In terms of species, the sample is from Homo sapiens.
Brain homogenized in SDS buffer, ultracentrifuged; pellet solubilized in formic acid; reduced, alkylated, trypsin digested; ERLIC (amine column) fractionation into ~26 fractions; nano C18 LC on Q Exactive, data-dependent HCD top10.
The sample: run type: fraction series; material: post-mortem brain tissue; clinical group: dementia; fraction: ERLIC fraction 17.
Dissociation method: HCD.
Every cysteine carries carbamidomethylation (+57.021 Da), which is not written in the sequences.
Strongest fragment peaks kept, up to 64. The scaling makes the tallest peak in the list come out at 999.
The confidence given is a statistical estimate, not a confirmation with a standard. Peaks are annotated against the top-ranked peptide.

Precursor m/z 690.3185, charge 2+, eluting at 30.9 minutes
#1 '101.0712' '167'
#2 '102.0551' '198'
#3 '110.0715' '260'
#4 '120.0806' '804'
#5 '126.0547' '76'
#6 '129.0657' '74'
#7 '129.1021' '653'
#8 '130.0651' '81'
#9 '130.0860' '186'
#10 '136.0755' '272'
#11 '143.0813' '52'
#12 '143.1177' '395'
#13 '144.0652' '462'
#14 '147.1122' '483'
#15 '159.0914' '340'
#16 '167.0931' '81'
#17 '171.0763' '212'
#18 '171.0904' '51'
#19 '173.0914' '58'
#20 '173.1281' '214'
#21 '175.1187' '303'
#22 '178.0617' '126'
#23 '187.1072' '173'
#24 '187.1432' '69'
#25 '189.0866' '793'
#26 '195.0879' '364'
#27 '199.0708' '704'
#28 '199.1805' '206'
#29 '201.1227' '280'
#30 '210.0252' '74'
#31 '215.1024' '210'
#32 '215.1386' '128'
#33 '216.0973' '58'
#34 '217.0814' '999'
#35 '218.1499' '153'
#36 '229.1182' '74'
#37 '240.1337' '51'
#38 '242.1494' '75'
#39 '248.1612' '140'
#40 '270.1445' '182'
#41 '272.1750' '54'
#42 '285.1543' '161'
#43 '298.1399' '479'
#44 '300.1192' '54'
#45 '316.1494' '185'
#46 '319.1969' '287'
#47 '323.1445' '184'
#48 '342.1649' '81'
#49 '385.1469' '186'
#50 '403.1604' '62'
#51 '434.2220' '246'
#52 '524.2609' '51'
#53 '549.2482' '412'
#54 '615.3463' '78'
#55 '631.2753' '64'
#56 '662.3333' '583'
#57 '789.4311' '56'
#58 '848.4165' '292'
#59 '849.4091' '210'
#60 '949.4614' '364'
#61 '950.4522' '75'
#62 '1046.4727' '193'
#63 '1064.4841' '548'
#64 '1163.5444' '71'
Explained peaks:
| m/z | ion |
|---|---|
| 147.1122 | y_1 +K |
| 218.1499 | y_2 +A |
| 319.1969 | y_3 +T |
| 434.2220 | y_4 +D |
| 549.2482 | y_5 +D |
| 662.3333 | y_6 +L |
| 848.4165 | y_7 +W |
| 949.4614 | y_8 +T |
| 1064.4841 | y_9 +D |
| 1163.5444 | y_10 +V |
| 217.0814 | b_2 +DT |
| 316.1494 | b_3 +V |
| 129.1021 | y_1-H2O |
| 130.0860 | y_1-NH3 |
| 201.1227 | y_2-NH3 |
| 1046.4727 | y_9-H2O |
| 199.0708 | b_2-H2O |
| 298.1399 | b_3-H2O |
| 189.0866 | a_2 |
| 173.0914 | internal TA |
| 187.1072 | internal VD-CO |
| 215.1024 | internal VD |
| 229.1182 | internal LD |
| 385.1469 | internal DTW-H2O |
| 403.1604 | internal DTW |
| 159.0914 | immonium W |
Potential peptides: {"DTVDTWLDDTAK": 0.99}
PTMs: none
Molecular formula: C59H90N14O24
Calculated mass: 1378.6252 Da
Precursor mass error: -2.0 ppm
Bond coverage: 10 of 11
Species: Homo sapiens
Order not fixed by the main ion series: D1-T2